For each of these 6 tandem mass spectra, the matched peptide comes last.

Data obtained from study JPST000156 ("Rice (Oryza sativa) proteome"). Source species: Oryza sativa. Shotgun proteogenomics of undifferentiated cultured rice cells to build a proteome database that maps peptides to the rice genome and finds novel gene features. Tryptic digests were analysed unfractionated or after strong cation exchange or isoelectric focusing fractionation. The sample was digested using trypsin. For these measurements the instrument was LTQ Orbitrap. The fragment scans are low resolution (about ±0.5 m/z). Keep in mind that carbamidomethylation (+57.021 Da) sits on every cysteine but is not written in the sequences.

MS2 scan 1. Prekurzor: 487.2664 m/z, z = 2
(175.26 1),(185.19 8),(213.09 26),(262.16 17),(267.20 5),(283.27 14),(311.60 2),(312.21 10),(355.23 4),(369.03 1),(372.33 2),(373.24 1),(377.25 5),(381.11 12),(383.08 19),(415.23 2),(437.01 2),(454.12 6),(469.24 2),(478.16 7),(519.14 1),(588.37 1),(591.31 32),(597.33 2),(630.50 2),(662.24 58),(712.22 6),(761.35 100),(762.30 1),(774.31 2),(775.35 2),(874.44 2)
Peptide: VLVAVDDSR
Confidence in the match: 99%
Fragment matches:
(175.26 1) [?],(185.19 8) [a2],(213.09 26) [b2],(262.16 17) [y2],(267.20 5) [?],(283.27 14) [?],(311.60 2) [?],(312.21 10) [b3],(355.23 4) [a4],(369.03 1) [?],(372.33 2) [?],(373.24 1) [?],(377.25 5) [y3],(381.11 12) [y7++],(383.08 19) [b4],(415.23 2) [?],(437.01 2) [?],(454.12 6) [?],(469.24 2) [?],(478.16 7) [p-H2O++],(519.14 1) [?],(588.37 1) [?],(591.31 32) [y5],(597.33 2) [b6],(630.50 2) [?],(662.24 58) [y6],(712.22 6) [b7],(761.35 100) [y7],(762.30 1) [y7 M+1],(774.31 2) [?],(775.35 2) [?],(874.44 2) [?]

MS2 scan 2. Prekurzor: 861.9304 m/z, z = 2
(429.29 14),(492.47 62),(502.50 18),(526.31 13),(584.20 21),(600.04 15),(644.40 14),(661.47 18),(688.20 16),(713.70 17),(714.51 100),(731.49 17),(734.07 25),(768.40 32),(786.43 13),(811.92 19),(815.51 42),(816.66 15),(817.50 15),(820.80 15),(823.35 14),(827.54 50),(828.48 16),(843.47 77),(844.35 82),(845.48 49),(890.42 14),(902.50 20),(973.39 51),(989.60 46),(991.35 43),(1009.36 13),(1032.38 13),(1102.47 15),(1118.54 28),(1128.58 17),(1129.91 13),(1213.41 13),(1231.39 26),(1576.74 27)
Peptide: TSGFVLESSTPGDAVQK
Confidence in the match: 90%
Fragment matches:
(429.29 14) [?],(492.47 62) [b5],(502.50 18) [?],(526.31 13) [?],(584.20 21) [?],(600.04 15) [?],(644.40 14) [?],(661.47 18) [?],(688.20 16) [?],(713.70 17) [?],(714.51 100) [y7],(731.49 17) [?],(734.07 25) [?],(768.40 32) [?],(786.43 13) [?],(811.92 19) [?],(815.51 42) [y8],(816.66 15) [y8 M+1],(817.50 15) [?],(820.80 15) [?],(823.35 14) [?],(827.54 50) [?],(828.48 16) [?],(843.47 77) [?],(844.35 82) [?],(845.48 49) [?],(890.42 14) [b9-H2O],(902.50 20) [y9],(973.39 51) [?],(989.60 46) [y10],(991.35 43) [?],(1009.36 13) [b10],(1032.38 13) [?],(1102.47 15) [?],(1118.54 28) [y11],(1128.58 17) [?],(1129.91 13) [?],(1213.41 13) [?],(1231.39 26) [?],(1576.74 27) [b16]

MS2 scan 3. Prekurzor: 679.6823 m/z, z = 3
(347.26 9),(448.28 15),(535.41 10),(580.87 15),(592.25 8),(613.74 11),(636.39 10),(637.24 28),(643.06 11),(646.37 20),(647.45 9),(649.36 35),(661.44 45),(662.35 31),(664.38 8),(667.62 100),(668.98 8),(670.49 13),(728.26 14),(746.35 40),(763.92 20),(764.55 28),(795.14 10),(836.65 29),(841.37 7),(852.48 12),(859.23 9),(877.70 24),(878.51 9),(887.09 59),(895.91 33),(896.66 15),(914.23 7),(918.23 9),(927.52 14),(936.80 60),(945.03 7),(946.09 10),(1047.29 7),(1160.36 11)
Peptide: FVSPSEVSVDLLDGGSTTVK
Confidence in the match: 99%
Fragment matches:
(347.26 9) [y3],(448.28 15) [y4],(535.41 10) [y5],(580.87 15) [b11++],(592.25 8) [y6],(613.74 11) [?],(636.39 10) [?],(637.24 28) [b12++ or y13-H2O++],(643.06 11) [?],(646.37 20) [y13++],(647.45 9) [?],(649.36 35) [y7],(661.44 45) [?],(662.35 31) [?],(664.38 8) [?],(667.62 100) [?],(668.98 8) [?],(670.49 13) [?],(728.26 14) [b7-H2O],(746.35 40) [b7],(763.92 20) [?],(764.55 28) [y8],(795.14 10) [y16-H2O++ or b16++],(836.65 29) [?],(841.37 7) [?],(852.48 12) [y17++],(859.23 9) [?],(877.70 24) [y9],(878.51 9) [y9 M+1],(887.09 59) [?],(895.91 33) [y18++],(896.66 15) [b18++],(914.23 7) [?],(918.23 9) [?],(927.52 14) [?],(936.80 60) [?],(945.03 7) [?],(946.09 10) [?],(1047.29 7) [b10],(1160.36 11) [?]

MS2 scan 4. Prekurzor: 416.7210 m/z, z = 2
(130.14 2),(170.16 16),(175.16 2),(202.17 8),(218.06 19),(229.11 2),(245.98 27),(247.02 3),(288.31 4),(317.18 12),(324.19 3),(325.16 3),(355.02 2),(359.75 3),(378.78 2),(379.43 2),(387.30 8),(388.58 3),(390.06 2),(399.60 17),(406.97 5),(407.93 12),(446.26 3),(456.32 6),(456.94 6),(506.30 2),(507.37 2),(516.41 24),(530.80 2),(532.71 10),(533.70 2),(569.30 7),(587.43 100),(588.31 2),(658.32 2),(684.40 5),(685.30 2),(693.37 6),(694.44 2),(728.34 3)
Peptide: NMAEVLR
Confidence in the match: 99%
Fragment matches:
(130.14 2) [?],(170.16 16) [?],(175.16 2) [y1],(202.17 8) [?],(218.06 19) [a2],(229.11 2) [b2-NH3],(245.98 27) [b2],(247.02 3) [?],(288.31 4) [y2],(317.18 12) [b3],(324.19 3) [?],(325.16 3) [?],(355.02 2) [?],(359.75 3) [y6++],(378.78 2) [?],(379.43 2) [?],(387.30 8) [y3],(388.58 3) [?],(390.06 2) [?],(399.60 17) [?],(406.97 5) [?],(407.93 12) [p-H2O++],(446.26 3) [b4],(456.32 6) [?],(456.94 6) [?],(506.30 2) [?],(507.37 2) [?],(516.41 24) [y4],(530.80 2) [?],(532.71 10) [?],(533.70 2) [?],(569.30 7) [?],(587.43 100) [y5],(588.31 2) [y5 M+1],(658.32 2) [?],(684.40 5) [?],(685.30 2) [?],(693.37 6) [?],(694.44 2) [?],(728.34 3) [?]

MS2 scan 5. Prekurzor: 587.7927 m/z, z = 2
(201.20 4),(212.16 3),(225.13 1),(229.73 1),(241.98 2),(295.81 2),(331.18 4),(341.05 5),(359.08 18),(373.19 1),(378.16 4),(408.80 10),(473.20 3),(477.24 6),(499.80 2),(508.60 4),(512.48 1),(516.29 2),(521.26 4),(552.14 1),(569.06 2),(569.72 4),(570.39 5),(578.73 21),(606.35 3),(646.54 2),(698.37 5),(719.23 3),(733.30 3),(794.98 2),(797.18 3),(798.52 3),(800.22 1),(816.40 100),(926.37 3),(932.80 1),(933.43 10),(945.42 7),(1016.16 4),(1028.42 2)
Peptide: ASAEPLEVCAK
Confidence in the match: 99%
Fragment matches:
(201.20 4) [y2-NH3],(212.16 3) [b3-H2O],(225.13 1) [?],(229.73 1) [?],(241.98 2) [?],(295.81 2) [?],(331.18 4) [a4],(341.05 5) [b4-H2O],(359.08 18) [b4],(373.19 1) [?],(378.16 4) [y3],(408.80 10) [y7++],(473.20 3) [y8++],(477.24 6) [y4],(499.80 2) [?],(508.60 4) [?],(512.48 1) [?],(516.29 2) [?],(521.26 4) [?],(552.14 1) [?],(569.06 2) [?],(569.72 4) [?],(570.39 5) [?],(578.73 21) [p-H2O++],(606.35 3) [y5],(646.54 2) [?],(698.37 5) [b7],(719.23 3) [y6],(733.30 3) [?],(794.98 2) [?],(797.18 3) [?],(798.52 3) [y7-H2O],(800.22 1) [?],(816.40 100) [y7],(926.37 3) [?],(932.80 1) [?],(933.43 10) [?],(945.42 7) [y8],(1016.16 4) [?],(1028.42 2) [b10]

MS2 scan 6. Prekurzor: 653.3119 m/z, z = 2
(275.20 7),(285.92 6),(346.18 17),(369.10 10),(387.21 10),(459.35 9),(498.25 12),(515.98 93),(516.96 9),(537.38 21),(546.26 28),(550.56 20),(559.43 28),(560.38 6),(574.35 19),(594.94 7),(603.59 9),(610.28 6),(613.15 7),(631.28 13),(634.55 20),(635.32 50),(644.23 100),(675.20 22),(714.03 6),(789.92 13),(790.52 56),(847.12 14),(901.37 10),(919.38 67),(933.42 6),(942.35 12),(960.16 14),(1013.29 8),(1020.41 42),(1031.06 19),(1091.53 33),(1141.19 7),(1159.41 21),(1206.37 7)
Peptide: VDATEDTDLAQK
Confidence in the match: 99%
Fragment matches:
(275.20 7) [y2],(285.92 6) [b3],(346.18 17) [y3],(369.10 10) [b4-H2O],(387.21 10) [b4],(459.35 9) [y4],(498.25 12) [b5-H2O],(515.98 93) [b5],(516.96 9) [b5 M+1],(537.38 21) [y10-H2O++],(546.26 28) [y10++],(550.56 20) [?],(559.43 28) [?],(560.38 6) [?],(574.35 19) [y5],(594.94 7) [y11-H2O++],(603.59 9) [y11++],(610.28 6) [?],(613.15 7) [b6-H2O],(631.28 13) [b6],(634.55 20) [?],(635.32 50) [?],(644.23 100) [p-H2O++],(675.20 22) [y6],(714.03 6) [b7-H2O],(789.92 13) [?],(790.52 56) [y7],(847.12 14) [b8],(901.37 10) [y8-H2O],(919.38 67) [y8],(933.42 6) [?],(942.35 12) [b9-H2O],(960.16 14) [b9],(1013.29 8) [b10-H2O],(1020.41 42) [y9],(1031.06 19) [?],(1091.53 33) [y10],(1141.19 7) [b11-H2O],(1159.41 21) [b11],(1206.37 7) [y11]